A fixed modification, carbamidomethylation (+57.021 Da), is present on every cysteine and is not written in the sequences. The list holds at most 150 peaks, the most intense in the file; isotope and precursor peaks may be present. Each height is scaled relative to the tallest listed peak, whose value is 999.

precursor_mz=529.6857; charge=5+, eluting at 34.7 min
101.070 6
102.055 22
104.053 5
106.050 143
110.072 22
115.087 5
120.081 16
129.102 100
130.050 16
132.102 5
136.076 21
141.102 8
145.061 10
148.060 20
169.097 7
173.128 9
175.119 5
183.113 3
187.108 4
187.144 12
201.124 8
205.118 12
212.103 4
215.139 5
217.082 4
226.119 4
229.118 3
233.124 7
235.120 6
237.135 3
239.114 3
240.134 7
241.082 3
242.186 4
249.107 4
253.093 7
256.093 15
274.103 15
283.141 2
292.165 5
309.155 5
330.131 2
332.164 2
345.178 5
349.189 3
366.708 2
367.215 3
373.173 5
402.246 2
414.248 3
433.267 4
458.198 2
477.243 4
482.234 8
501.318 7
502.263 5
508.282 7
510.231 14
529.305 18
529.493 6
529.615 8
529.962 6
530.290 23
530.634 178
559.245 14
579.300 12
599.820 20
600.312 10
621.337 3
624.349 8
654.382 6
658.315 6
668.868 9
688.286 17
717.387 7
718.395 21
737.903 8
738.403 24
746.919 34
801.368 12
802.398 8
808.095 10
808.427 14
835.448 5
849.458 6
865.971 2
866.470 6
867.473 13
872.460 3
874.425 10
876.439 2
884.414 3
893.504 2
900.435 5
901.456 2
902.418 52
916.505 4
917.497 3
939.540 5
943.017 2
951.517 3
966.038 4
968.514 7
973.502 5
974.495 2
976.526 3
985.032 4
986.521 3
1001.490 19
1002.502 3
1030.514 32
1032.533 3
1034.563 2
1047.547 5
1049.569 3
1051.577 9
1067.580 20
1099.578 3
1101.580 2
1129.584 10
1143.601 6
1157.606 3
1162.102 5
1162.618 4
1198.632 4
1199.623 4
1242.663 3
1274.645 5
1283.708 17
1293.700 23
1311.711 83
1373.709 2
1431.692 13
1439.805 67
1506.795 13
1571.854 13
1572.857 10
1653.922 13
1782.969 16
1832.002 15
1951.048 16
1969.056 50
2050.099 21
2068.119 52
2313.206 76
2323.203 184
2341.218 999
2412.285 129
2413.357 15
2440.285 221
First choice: GSEVHTKKTVMIKTIETRDGEVVS (prob. 0.99)
Modifications: none; Elemental formula: C112H194N32O39S; Matched intensity: 62%; Backbone bonds with an ion: 15 of 23; From protein: Desmin (Des, P31001); Species: Mus musculus
Peak assignments: E immonium = 102.055; M immonium = 104.053; y1 = 106.050; H immonium = 110.072; b2 = 145.061; int TV-CO = 173.128; int TV-H2O = 183.113; y2-H2O = 187.108; int TI-CO = 187.144; int TV = 201.124; y2 = 205.118; int TI = 215.139; int SE = 217.082; int EV = 229.118; int VH = 237.135; int HT = 239.114; int IK = 242.186; b3-H2O = 256.093; b3 = 274.103; int TVM = 332.164; a4 = 345.178; b4 = 373.173; int RDGE = 458.198; a5 = 482.234; b5 = 510.231; b11++ = 599.820; b8-H2O = 849.458; b8 = 867.473; b9 = 968.514; b10-H2O = 1049.569; b10 = 1067.580; b21-H2O++ = 1162.102; b11 = 1198.632; a12 = 1283.708; b12-H2O = 1293.700; b12 = 1311.711; b13 = 1439.805; b15 = 1653.922; b16 = 1782.969; b21-H2O = 2323.203; b21 = 2341.218; a22 = 2412.285; b22 = 2440.285

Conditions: The sample comes from Mus musculus. Proteolytic digestion was not part of the sample preparation. Instrument for these spectra: Q Exactive.